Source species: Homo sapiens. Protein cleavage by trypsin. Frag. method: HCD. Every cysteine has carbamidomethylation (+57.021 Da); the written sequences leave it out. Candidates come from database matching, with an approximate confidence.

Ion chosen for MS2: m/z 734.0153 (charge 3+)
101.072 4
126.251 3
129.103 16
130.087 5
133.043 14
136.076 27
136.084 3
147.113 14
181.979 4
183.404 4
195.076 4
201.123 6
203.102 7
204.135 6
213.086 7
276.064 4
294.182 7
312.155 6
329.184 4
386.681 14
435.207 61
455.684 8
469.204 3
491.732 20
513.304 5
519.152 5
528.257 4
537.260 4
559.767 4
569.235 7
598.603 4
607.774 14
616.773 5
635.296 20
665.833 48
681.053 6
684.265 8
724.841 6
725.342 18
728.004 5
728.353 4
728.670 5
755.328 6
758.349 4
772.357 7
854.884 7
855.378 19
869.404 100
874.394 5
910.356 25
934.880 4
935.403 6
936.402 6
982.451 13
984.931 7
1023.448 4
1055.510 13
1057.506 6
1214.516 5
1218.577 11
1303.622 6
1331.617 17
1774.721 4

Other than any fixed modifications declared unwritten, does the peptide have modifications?
No.

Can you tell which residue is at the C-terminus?
K, lysine.

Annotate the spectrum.
147.11 y(1); 204.14 y(2); 635.30 y(6); 772.36 y(7); 386.68 y(7)(2+); 869.40 y(8); 435.21 y(8)(2+); 1055.51 y(10); 528.26 y(10)(2+); 1218.58 y(11); 755.33 b(6); 982.45 b(8); 491.73 b(8)(2+); 616.77 b(10)(2+); 1331.62 b(11); 129.10 y(1)-H2O; 130.09 y(1)-NH3; 607.77 b(10)-H2O(2+); 1303.62 a(11); 728.00 precursor-H2O(3+); 101.07 immonium Q; 136.08 immonium Y

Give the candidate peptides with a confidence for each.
{"PRNEEENIYSVPHDSTQGK": 0.99}

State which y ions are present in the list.
y1, y2, y6, y7, y8, y10 and y11.

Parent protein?
Rho GTPase-activating protein 35 (ARHGAP35, Q9NRY4), residues 1097 to 1115.